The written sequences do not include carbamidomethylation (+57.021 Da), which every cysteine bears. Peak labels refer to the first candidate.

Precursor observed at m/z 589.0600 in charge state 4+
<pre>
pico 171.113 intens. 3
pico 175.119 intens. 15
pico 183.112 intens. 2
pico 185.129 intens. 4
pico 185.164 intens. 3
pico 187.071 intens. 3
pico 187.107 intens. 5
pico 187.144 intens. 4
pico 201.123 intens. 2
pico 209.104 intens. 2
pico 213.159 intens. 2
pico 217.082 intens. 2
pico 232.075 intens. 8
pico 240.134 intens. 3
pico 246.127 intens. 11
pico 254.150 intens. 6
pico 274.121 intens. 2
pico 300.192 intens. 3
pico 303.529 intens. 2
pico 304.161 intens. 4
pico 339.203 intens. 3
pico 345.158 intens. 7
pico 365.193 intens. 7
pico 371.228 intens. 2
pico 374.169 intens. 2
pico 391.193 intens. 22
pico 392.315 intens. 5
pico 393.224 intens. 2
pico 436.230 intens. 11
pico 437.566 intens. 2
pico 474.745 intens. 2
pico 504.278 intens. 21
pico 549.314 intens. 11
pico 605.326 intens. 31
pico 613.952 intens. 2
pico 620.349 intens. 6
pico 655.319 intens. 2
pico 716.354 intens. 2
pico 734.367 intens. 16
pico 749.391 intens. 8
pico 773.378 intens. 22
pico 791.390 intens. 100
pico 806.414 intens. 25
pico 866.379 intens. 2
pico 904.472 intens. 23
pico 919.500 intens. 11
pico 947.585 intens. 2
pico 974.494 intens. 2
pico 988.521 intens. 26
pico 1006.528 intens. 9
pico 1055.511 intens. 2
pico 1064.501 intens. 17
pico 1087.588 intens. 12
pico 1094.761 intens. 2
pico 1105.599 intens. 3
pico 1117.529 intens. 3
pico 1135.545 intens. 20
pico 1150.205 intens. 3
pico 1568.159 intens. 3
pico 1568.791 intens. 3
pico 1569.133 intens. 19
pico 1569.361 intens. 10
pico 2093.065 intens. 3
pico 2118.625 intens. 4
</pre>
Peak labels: 791.390 y7, 605.326 y5, 988.521 b10-H2O, 806.414 b8, 904.472 y8, 773.378 y7-H2O, 391.193 y3, 504.278 y4, 1135.545 y10, 1064.501 y9, 734.367 y6, 175.119 y1, 1087.588 b11-H2O, 549.314 b5, 919.500 b9, 246.127 internal CI-CO, 436.230 b4, 1006.528 b10, 232.075 internal AC, 749.391 b7, 365.193 b3, 345.158 internal IAC, 620.349 b6, 187.107 internal SV, 185.129 internal AL, 304.161 y2, 1117.529 y10-H2O, 171.113 internal GL, 1105.599 b11, 300.192 internal LSV, 185.164 internal VI-CO, 187.071 internal EG, 217.082 internal SE, 213.159 internal VI, 274.121 internal CI, 716.354 y6-H2O, 374.169 y3-NH3, 201.123 internal LS, 183.112 internal LS-H2O, 393.224 internal HALA, 209.104 internal HA, 371.228 internal SVIA
Interpretation: VQHALAEGLSVIACIGETLSER (0.99)
Modified residues: only the fixed ones
Molecular formula: C100H169N29O34S
Calculated mass: 2352.2107 Da
Mass error: +0.1 ppm
Precursor neutral mass: 2352.211 Da

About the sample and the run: Species: Schistosoma mansoni. Sample conditions: material: esophageal fragment; time: adult, 45 days after mouse infection. Proteins were proteolysed with trypsin.